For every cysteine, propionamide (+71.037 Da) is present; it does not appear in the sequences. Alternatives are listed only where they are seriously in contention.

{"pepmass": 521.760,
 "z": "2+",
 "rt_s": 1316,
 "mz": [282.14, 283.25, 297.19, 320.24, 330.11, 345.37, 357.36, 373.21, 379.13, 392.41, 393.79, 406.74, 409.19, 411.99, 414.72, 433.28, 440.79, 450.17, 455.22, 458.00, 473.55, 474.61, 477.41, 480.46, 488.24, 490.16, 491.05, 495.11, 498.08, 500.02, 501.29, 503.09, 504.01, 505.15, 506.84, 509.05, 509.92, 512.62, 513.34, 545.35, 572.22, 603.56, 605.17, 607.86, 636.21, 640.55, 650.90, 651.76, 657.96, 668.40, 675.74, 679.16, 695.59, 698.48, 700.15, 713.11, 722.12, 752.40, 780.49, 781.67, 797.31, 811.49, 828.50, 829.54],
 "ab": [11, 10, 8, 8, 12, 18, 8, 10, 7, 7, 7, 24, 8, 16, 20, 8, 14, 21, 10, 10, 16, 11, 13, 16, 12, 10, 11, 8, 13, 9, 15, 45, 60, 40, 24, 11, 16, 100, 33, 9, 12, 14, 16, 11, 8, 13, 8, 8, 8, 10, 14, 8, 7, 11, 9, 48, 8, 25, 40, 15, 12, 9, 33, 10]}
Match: VDDPAAEVAR
Posterior probability: 98%
Modifications: none
Elemental formula: C43H71N13O17
Theoretical neutral mass: 1041.5091 Da
Intensity explained: 26%
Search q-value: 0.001
Protein: Phosphoenolpyruvate-protein phosphotransferase (ptsP, A0A4P9CE02)
Residues: 32-41
Species: Eubacterium maltosivorans
Observed mass: 1041.505 Da
Order not fixed by the main ion series: V1-D2, P4-A5, A6-E7, A9-R10
Annotation: {"345.37": "y3", "545.35": "y5", "713.11": "y7", "357.36": "y7²⁺", "828.50": "y8", "330.11": "b3", "698.48": "b7", "797.31": "b8", "695.59": "y7-H2O", "409.19": "b4-H2O", "512.62": "precursor-H2O²⁺", "829.54": "y8 M+1"}

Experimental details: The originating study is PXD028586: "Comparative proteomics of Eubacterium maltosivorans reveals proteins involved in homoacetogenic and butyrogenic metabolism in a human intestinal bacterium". The sample was prepared from Eubacterium maltosivorans. Cells harvested at late exponential phase; in-stage-tip preparation with DTT reduction, acrylamide alkylation, on-tip trypsin digestion on C18 membranes; nanoLC-MS/MS on an LTQ-Orbitrap XL. Sample details: material: cells; time: late exponential phase. The protease used was trypsin. Fragment ions were generated by CID. Fragment tolerance: 0.5 m/z.